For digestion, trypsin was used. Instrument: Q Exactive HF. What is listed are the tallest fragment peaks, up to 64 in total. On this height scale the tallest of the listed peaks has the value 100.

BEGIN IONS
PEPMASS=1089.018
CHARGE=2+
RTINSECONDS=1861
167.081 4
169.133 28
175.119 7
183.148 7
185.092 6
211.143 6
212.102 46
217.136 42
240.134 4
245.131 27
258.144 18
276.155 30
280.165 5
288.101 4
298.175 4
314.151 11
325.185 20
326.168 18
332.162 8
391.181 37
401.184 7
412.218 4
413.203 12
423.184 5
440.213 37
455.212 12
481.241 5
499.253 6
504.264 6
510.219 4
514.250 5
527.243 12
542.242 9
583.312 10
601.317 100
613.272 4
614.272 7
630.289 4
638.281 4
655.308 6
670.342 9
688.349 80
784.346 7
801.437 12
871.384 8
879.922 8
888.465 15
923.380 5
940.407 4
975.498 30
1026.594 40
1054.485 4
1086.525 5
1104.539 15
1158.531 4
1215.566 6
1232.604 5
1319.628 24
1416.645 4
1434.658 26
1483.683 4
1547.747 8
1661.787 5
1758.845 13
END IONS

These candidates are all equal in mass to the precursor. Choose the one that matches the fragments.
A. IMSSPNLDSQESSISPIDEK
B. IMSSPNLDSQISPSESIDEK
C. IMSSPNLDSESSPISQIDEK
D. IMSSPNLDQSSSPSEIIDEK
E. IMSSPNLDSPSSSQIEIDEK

Answer: A (IMSSPNLDSQESSISPIDEK).

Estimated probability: 99%
Assignments: {"y2": 276.155, "y3": 391.181, "y4": 504.264, "y5": 601.317, "y6": 688.349, "y7": 801.437, "y8": 888.465, "y9": 975.498, "y10": 1104.539, "y11": 1232.604, "y12": 1319.628, "y13": 1434.658, "y14": 1547.747, "y15": 1661.787, "y16": 1758.845, "y16++": 879.922, "b2": 245.131, "b3": 332.162, "b6": 630.289, "y2-H2O": 258.144, "y5-H2O": 583.312, "y6-H2O": 670.342, "y10-H2O": 1086.525, "y11-NH3": 1215.566, "y13-H2O": 1416.645, "b3-H2O": 314.151, "b4-H2O": 401.184, "a2": 217.136, "int. SP-H2O": 167.081, "int. PI-CO": 183.148, "int. SP": 185.092, "int. PI": 211.143, "int. PN": 212.102, "int. ISP-H2O": 280.165, "int. ISP": 298.175, "int. PNL": 325.185, "int. PID": 326.168, "int. SPNL": 412.218, "int. SPID": 413.203, "int. PNLD": 440.213, "int. PIDE": 455.212, "int. PNLDS": 527.243, "int. PNLDSQ": 655.308}